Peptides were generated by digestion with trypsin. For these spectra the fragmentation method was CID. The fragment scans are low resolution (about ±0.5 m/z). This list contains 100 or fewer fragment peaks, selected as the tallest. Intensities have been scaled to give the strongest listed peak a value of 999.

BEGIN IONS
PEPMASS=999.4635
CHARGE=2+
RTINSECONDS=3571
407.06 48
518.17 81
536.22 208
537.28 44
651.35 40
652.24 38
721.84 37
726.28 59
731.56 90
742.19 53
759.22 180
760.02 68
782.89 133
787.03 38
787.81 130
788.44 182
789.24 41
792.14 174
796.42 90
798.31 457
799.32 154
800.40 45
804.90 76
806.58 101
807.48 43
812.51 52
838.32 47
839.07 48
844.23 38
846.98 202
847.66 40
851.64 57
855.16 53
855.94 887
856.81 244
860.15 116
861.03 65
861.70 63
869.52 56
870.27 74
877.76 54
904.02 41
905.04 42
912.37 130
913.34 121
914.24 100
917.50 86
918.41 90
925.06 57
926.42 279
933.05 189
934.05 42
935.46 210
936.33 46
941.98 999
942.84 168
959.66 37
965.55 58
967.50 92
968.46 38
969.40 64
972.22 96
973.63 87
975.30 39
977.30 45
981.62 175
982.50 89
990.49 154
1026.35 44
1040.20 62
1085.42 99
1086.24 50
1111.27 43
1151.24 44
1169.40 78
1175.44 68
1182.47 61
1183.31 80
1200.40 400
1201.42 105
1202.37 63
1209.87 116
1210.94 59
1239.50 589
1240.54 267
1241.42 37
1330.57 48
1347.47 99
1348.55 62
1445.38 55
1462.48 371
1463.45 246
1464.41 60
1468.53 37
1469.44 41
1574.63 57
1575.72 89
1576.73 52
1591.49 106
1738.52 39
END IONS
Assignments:
m/z 407.06: y3
m/z 518.17: y4-H2O
m/z 536.22: y4
m/z 537.28: y4 M+1
m/z 651.35: y5
m/z 742.19: b7-NH3
m/z 759.22: b7
m/z 760.02: b7 M+1
m/z 782.89: y13-H2O++
m/z 792.14: y13++
m/z 796.42: b14++
m/z 798.31: y6
m/z 799.32: y6 M+1
m/z 846.98: y14-H2O++
m/z 855.94: y14++
m/z 913.34: y7
m/z 926.42: b16++
m/z 933.05: y16-H2O++
m/z 941.98: y16++
m/z 972.22: b9
m/z 990.49: parent-H2O++
m/z 1026.35: y8
m/z 1085.42: b10
m/z 1086.24: b10 M+1
m/z 1200.40: b11
m/z 1201.42: b11 M+1
m/z 1239.50: y10
m/z 1240.54: y10 M+1
m/z 1330.57: b12-NH3
m/z 1347.47: b12
m/z 1348.55: b12 M+1
m/z 1462.48: b13
m/z 1463.45: b13 M+1
m/z 1468.53: y12
m/z 1469.44: y12 M+1
m/z 1574.63: b14-NH3
m/z 1591.49: b14
m/z 1738.52: b15
Suggested sequence: DGDKNNDGRIDFDEFLK
Chance of being right: 0.99
PTMs: none; Molecular formula: C85H128N24O32; Bond coverage: 13 of 16; Precursor neutral mass: 1996.912 Da; Residues the ladder does not order: G2-D3, N6-D7, G8-R9